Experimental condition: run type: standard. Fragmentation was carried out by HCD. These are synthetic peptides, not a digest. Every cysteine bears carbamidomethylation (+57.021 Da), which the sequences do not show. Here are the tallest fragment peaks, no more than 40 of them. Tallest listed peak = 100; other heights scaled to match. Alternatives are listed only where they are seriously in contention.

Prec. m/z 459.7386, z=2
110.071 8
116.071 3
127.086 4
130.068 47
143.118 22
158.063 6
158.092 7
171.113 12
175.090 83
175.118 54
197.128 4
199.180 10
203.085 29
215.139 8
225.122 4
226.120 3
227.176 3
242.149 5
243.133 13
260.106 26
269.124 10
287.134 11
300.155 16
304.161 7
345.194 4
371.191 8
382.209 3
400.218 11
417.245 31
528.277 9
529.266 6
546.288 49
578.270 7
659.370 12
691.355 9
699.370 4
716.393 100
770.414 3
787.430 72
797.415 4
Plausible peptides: {"MAGIELER": "almost certain, 99%"}
Mods: none
Chemical formula: C38H67N11O13S
Theoretical neutral mass: 917.4641 Da
Precursor error: -1.5 ppm
Explained intensity: 82%
Measured neutral mass: 917.463 Da
Assignments: 175.12 (y1 +R); 304.16 (y2 +E); 417.25 (y3 +L); 546.29 (y4 +E); 659.37 (y5 +I); 716.39 (y6 +G); 787.43 (y7 +A); 203.09 (b2 +MA); 260.11 (b3 +G); 158.09 (y1-NH3); 287.13 (y2-NH3); 400.22 (y3-NH3); 528.28 (y4-H2O); 529.27 (y4-NH3); 699.37 (y6-NH3); 175.09 (a2); 143.12 (internal GI-CO); 171.11 (internal GI); 215.14 (internal IE-CO); 225.12 (internal IE-H2O); 242.15 (internal AGI); 243.13 (internal IE); 300.16 (internal GIE); 371.19 (internal AGIE)